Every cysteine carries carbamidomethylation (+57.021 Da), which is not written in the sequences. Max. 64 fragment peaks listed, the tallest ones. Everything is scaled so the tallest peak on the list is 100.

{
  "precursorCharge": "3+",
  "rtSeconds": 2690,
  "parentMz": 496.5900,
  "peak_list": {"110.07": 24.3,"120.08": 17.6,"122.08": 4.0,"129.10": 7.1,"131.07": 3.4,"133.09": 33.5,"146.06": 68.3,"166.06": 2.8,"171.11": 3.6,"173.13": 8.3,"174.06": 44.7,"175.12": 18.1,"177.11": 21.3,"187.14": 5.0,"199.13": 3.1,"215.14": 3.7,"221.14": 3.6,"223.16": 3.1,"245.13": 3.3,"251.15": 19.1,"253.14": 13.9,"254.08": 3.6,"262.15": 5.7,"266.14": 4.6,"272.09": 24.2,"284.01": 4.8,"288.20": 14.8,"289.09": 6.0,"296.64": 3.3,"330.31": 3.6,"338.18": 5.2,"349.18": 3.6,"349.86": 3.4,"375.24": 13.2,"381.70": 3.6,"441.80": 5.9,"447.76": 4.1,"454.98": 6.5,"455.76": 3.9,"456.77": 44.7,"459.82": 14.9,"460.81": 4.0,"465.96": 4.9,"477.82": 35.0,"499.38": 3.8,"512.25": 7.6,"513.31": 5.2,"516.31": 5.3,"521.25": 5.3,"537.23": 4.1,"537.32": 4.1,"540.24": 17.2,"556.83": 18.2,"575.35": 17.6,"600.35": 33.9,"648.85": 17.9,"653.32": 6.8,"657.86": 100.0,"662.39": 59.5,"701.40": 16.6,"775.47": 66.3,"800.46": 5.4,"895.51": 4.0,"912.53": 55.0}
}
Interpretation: [Acetyl]-MDSSIHLSSLISR (near certain)
Modified residues: acetylation on the N-terminus
Matched intensity: 64%
From protein: Cysteine-rich protein 2-binding protein (KAT14, Q9H8E8)
Protein's organism: Homo sapiens
Precursor neutral mass: 1486.748 Da
Fragment matches:
175.12: y_1 +R
262.15: y_2 +S
375.24: y_3 +I
575.35: y_5 +SL
662.39: y_6 +S
775.47: y_7 +L
912.53: y_8 +H
456.77: y_8(2+)
513.31: y_9(2+) +I
556.83: y_10(2+) +S
600.35: y_11(2+) +S
657.86: y_12(2+) +D
174.06: b_1 +[Acetyl]-M
289.09: b_2 +D
245.13: y_2-NH3
447.76: y_8-H2O(2+)
648.85: y_12-H2O(2+)
146.06: a_1
223.16: int IH-CO
251.15: int IH
338.18: int SIH
110.07: imm H

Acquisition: The sample was prepared from Homo sapiens. Enzymatic digestion was performed using trypsin. These are HCD spectra.